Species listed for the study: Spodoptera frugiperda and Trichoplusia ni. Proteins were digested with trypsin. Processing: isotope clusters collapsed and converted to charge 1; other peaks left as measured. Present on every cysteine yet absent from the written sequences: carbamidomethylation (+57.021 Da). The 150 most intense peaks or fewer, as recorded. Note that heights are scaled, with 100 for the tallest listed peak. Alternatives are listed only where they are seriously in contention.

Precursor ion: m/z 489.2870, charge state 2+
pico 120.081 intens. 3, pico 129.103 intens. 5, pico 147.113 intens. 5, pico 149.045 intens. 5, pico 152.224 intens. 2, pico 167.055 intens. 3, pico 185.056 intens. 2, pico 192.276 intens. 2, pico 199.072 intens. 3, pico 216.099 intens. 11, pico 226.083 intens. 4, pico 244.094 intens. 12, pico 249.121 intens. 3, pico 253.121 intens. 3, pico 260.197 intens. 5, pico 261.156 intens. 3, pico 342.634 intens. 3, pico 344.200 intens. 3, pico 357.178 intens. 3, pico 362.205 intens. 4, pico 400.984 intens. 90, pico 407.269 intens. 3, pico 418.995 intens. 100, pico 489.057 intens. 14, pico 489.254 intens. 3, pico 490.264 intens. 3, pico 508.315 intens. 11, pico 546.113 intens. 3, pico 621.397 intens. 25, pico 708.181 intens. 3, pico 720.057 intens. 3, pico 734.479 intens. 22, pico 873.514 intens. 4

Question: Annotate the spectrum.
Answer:
m/z 147.113: y1 +K
m/z 260.197: y2 +L
m/z 407.269: y3 +F
m/z 508.315: y4 +T
m/z 621.397: y5 +L
m/z 734.479: y6 +L
m/z 244.094: b2 +NE
m/z 357.178: b3 +L
m/z 129.103: y1-H2O
m/z 226.083: b2-H2O
m/z 216.099: a2
m/z 344.200: internal-LTF-H2O
m/z 362.205: internal-LTF
m/z 120.081: imm(F)

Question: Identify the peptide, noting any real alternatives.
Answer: NELLTFLK
Conf.: near certain, 99%

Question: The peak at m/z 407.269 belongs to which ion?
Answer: Ion y3 is the peak at m/z 407.269: the last 3 residues (FLK), charge 1+.

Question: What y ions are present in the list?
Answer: y1, y2, y3, y4, y5 and y6.